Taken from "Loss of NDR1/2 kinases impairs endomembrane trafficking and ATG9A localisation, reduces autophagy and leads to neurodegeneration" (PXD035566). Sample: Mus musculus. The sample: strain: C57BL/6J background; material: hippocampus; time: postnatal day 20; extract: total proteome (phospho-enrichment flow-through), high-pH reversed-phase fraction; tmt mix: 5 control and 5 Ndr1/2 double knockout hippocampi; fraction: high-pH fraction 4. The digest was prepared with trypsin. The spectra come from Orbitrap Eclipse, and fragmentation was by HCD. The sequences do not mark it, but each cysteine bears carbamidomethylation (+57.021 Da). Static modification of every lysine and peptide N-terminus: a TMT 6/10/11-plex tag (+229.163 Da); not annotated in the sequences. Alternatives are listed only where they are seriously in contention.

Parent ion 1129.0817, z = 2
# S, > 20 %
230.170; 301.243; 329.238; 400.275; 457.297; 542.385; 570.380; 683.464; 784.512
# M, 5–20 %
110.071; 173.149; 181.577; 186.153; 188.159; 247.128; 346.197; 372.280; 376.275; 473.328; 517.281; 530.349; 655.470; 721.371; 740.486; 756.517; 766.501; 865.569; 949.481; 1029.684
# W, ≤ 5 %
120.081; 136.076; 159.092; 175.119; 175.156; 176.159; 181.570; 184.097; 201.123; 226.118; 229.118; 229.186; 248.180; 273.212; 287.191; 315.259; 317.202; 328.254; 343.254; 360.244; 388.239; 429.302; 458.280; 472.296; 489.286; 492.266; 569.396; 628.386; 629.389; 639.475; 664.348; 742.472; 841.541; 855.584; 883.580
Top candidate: GTEFGIDYNSWEVGPK - 0.90
Mods: only the fixed ones
Molecular formula: C98[13C]8H155N21[15N]2O31
From protein: Protein AAR2 homolog (Aar2, Q9D2V5)
Protein positions: 29-44
Neutral mass: 2256.149 Da
Stretches of unproven order: I6-D7, Y8-V13
Assignments: 376.275: y(1) +K, 473.328: y(2) +P, 530.349: y(3) +G, 287.191: b(1) +G, 388.239: b(2) +T, 517.281: b(3) +E, 664.348: b(4) +F, 721.371: b(5) +G, 949.481: b(7) +ID, 360.244: a(2), 489.286: a(3), 120.081: Imm-F, 136.076: Imm-Y, 159.092: Imm-W, 230.170: cleaved tag